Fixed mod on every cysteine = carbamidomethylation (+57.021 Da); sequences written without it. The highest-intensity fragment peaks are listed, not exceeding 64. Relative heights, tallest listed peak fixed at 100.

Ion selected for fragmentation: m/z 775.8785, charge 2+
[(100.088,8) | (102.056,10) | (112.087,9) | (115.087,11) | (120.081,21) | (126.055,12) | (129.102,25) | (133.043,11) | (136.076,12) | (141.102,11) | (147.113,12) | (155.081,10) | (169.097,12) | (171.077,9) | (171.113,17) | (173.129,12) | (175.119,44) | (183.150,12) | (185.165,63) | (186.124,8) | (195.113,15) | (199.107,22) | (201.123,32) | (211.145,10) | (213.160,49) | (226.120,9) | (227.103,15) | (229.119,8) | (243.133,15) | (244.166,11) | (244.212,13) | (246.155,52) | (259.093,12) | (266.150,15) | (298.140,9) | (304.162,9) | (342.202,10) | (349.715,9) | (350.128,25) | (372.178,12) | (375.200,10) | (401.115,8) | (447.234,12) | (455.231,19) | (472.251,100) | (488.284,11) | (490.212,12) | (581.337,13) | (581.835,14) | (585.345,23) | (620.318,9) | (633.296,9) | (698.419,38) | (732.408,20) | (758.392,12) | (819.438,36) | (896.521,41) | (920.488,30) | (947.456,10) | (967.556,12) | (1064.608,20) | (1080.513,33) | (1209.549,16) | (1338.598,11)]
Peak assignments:
Imm-E	102.056
Imm-R-NH3	112.087
Imm-F	120.081
Imm-C(cam)	133.043
y1	175.119
int(IP-CO)	183.150
a2	185.165
int(PE-CO)	199.107
int(IP)	211.145
b2	213.160
int(PE)	227.103
int(LE)	243.133
y2	246.155
int(EE)	259.093
int(PEA)	298.140
b3	342.202
int(LEE)	372.178
y3	375.200
y4	472.251
y6	732.408
y7	819.438
y8	920.488
y9	1080.513
y10	1209.549
y11	1338.598
Best candidate: VLEECTSFIPEAR (0.99)
Modified residues: only the fixed ones
Molecular formula: C67H107N17O23S
Theoretical neutral mass: 1549.7446 Da
Share of listed intensity explained: 53%
Cleavages seen: 10 of 12
Protein match: UMP-CMP kinase 2, mitochondrial (CMPK2, Q5EBM0)
Protein positions: 222-234
Neutral mass: 1549.742 Da
Stretches of unproven order: V1-L2, F8-I9

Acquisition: Sample source (organism): Homo sapiens. The sample: material: primary macrophages; treatment: uninfected; time: 6 h; extract: phosphopeptide enrichment (iron affinity); method: Q Exactive positive DDA top10 HCD, 110 min gradient. Fragmentation: HCD.